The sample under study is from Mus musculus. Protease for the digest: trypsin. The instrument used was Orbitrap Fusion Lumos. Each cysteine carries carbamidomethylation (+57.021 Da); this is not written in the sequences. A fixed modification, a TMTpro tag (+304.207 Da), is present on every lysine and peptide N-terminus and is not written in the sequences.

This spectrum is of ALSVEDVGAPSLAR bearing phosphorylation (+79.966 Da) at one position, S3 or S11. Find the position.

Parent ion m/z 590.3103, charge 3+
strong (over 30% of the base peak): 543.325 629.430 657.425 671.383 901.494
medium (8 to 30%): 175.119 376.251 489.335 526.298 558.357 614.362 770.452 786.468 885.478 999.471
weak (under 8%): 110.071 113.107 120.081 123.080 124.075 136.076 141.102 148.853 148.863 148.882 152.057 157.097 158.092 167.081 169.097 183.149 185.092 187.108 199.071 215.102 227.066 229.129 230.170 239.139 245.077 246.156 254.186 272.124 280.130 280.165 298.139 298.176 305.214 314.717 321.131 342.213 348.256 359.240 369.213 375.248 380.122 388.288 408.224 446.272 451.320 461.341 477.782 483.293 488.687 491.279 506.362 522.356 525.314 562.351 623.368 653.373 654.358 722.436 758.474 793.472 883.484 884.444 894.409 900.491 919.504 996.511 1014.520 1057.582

Checked against y5 at 543.325, y7 at 671.383 and y9 at 885.478: S3 fits, no fit for S11. The modification resides on S3; written in full, ALS(+79.97)VEDVGAPSLAR.

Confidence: very high, 99%
Labelled peaks: 671.383 is y7, 901.494 is b6-H3PO4, 543.325 is y5, 657.425 is b4-H3PO4, 558.357 is b3-H3PO4, 786.468 is b5-H3PO4, 376.251 is b1, 885.478 is y9, 770.452 is y8, 489.335 is b2, 614.362 is y6, 999.471 is b6, 175.119 is y1, 526.298 is y5-NH3, 446.272 is y4, 187.108 is internal DV-CO, 305.214 is whole tag, 141.102 is internal AP-CO, 227.066 is internal ED-H2O, 245.077 is internal ED, 1014.520 is y10, 298.176 is internal PSL, 280.165 is internal PSL-H2O, 272.124 is internal DVG, 369.213 is internal APSL, 348.256 is a1, 185.092 is internal PS, 359.240 is y3, 157.097 is internal VG, 215.102 is internal DV, 229.129 is y2-NH3, 996.511 is y10-H2O, 654.358 is y7-NH3, 1057.582 is b8-H3PO4, 884.444 is b5, 169.097 is internal AP, 246.156 is y2, 167.081 is internal PS-H2O, 525.314 is y5-H2O, 342.213 is y3-NH3, 158.092 is y1-NH3, 461.341 is a2, 653.373 is y7-H2O